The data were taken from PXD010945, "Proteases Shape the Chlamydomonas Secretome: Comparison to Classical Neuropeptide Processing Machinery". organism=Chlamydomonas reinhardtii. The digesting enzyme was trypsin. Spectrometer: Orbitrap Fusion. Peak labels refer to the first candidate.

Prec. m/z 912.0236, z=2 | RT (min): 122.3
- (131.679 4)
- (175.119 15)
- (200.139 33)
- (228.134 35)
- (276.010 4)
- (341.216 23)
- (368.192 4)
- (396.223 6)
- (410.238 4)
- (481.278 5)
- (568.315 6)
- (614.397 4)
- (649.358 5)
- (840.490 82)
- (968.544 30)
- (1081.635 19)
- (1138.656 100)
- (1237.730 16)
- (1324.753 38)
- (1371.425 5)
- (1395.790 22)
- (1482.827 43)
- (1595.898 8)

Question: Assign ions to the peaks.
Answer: 175.12 is y1, 614.40 is y5, 840.49 is y7, 968.54 is y8, 1081.64 is y9, 1138.66 is y10, 1237.73 is y11, 1324.75 is y12, 1395.79 is y13, 1482.83 is y14, 1595.90 is y15, 228.13 is b2, 341.22 is b3, 410.24 is b4-18, 481.28 is b5-18, 568.32 is b6-18, 200.14 is a2, 396.22 is int. GLQP

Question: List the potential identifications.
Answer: NLLSASVGLQPENVLIR
Assignment confidence: 0.99

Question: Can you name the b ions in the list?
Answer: b2 and b3.

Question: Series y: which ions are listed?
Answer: y1, y5, y7, y8, y9, y10, y11, y12, y13, y14 and y15.

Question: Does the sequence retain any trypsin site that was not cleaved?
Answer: Zero.

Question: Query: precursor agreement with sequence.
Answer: Against the calculated m/z of 912.0229, the error is +0.8 ppm.